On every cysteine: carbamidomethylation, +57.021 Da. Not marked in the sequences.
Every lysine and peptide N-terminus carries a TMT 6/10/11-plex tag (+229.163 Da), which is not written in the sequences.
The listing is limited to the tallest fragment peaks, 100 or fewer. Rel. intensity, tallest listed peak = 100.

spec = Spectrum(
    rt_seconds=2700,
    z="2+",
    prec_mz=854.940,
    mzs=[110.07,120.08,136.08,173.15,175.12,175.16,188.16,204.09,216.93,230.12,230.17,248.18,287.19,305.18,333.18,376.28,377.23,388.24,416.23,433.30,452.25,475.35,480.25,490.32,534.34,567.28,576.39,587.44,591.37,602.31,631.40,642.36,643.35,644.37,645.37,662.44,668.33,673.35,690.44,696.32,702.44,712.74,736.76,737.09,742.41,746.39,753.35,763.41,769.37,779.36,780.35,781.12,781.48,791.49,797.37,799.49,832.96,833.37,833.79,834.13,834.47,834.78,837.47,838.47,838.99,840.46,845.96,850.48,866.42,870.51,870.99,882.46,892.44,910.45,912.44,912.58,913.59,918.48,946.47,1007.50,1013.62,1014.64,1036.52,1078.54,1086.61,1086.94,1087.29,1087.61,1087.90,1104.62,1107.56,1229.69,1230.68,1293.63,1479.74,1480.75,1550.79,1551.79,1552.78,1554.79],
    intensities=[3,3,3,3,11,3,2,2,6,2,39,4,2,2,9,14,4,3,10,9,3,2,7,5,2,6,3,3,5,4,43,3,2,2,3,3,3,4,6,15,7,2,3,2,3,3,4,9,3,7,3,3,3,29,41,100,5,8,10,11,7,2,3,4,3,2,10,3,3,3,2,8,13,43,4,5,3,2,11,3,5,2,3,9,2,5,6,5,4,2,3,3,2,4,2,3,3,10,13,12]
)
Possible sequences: {"GEWACIPYSQLR": 0.90}
Modifications: only the fixed ones | Molecular formula: C74[13C]4H118N19[15N]O21S | Source protein: Fibronectin (Fn1, A0A096P6L8) | Species: Rattus norvegicus | Precursor neutral mass: 1707.865 Da | Stretches of unproven order: C5-I6, P7-L11
Fragment ions: 136.08 imm(Y), 175.12 y1, 230.17 cleaved tag, 287.19 b1, 388.24 a2, 416.23 b2, 602.31 b3, 673.35 b4, 746.39 y6-NH3, 763.41 y6, 946.47 b6, 1036.52 y8, 1107.56 y9

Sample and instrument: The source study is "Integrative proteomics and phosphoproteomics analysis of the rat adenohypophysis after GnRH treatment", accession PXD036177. The sample material stems from Rattus norvegicus. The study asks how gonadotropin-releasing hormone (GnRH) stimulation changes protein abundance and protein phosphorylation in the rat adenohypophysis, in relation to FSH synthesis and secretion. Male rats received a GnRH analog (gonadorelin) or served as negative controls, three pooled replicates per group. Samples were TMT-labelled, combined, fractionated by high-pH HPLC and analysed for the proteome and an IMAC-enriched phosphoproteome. The sample: material: adenohypophysis; multiplexed conditions: negative control and GnRH (gonadorelin) treated. Cleavage enzyme: trypsin. Which instrument and fragmentation? Q Exactive HF and HCD.